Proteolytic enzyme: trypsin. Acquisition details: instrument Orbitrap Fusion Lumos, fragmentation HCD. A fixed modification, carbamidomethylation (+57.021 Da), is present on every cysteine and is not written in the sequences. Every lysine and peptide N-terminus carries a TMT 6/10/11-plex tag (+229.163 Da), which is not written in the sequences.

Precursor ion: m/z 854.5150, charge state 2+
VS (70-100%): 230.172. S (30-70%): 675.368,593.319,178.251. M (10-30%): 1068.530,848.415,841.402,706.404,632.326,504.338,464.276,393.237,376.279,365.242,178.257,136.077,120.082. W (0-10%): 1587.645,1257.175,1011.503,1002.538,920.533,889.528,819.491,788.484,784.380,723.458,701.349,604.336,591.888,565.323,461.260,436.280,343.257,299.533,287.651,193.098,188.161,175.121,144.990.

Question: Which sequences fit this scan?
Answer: YAEILTGLNQK, confident, 99%

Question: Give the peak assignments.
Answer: y1 +K 376.279, y2 +Q 504.338, y5 +GLN 788.484, b1 +Y 393.237, b2 +A 464.276, b3 +E 593.319, b4 +I 706.404, b5 +L 819.491, b6 +T 920.533, a1 365.242, a2 436.280, a3 565.323, immonium Y 136.077, cleaved tag 230.172

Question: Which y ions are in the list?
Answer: y1, y2 and y5.

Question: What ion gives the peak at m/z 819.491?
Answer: Assignment for m/z 819.491: b5, i.e. the first 5 residues (YAEIL), charge 1+.

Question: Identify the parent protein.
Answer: DNA mismatch repair protein MutS domain protein (Dhaf_3595, B8FQS5), residues 83 to 93.

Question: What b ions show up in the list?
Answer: b1, b2, b3, b4, b5 and b6.